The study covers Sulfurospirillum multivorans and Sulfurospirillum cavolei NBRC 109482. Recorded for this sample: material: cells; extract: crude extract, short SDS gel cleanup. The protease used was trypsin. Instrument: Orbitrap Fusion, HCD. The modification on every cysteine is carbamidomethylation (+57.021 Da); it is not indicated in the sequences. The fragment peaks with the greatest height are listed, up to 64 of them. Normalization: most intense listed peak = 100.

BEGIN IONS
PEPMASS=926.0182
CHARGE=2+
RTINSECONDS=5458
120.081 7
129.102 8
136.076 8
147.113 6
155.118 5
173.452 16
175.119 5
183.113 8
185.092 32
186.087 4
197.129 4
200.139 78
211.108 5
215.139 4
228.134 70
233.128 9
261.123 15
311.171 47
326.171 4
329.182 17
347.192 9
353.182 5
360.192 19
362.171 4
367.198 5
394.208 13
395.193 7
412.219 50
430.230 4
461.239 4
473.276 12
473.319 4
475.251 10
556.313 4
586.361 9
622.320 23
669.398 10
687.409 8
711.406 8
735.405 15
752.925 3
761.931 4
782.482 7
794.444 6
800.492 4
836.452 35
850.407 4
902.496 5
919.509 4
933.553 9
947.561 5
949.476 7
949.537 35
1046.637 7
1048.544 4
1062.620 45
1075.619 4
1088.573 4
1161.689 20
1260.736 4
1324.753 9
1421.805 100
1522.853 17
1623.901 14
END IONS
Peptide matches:
1. NLTTPYVLLTLFQAEK | 0.99
Elemental formula: C87H139N19O25 | Mass error: +1.6 ppm | Intensity explained: 80% | Bonds covered: 13 of 15 | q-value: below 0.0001 | Source protein: Membrane protein (SMUL_2650, A0AA86ANE2) | Location: 80-95 | Organism: Sulfurospirillum multivorans | Order not shown by the fragments: N1-L2, A14-E15
Annotation: 120.081 = F immonium, 129.102 = y1-H2O, 136.076 = Y immonium, 147.113 = y1, 197.129 = internal LT-H2O, 200.139 = a2, 211.108 = b2-NH3, 215.139 = internal LT, 228.134 = b2, 233.128 = internal PY-CO, 261.123 = internal PY, 311.171 = b3-H2O, 329.182 = b3, 347.192 = y3, 360.192 = internal PYV, 362.171 = internal TPY, 412.219 = b4-H2O, 430.230 = b4, 461.239 = internal TPYV, 473.276 = internal PYVL, 475.251 = y4, 586.361 = internal PYVLL, 622.320 = y5, 687.409 = internal PYVLLT, 711.406 = y12²⁺, 735.405 = y6, 752.925 = y13-H2O²⁺, 761.931 = y13²⁺, 836.452 = y7, 902.496 = b8, 949.537 = y8, 1062.620 = y9, 1161.689 = y10, 1324.753 = y11, 1421.805 = y12, 1522.853 = y13, 1623.901 = y14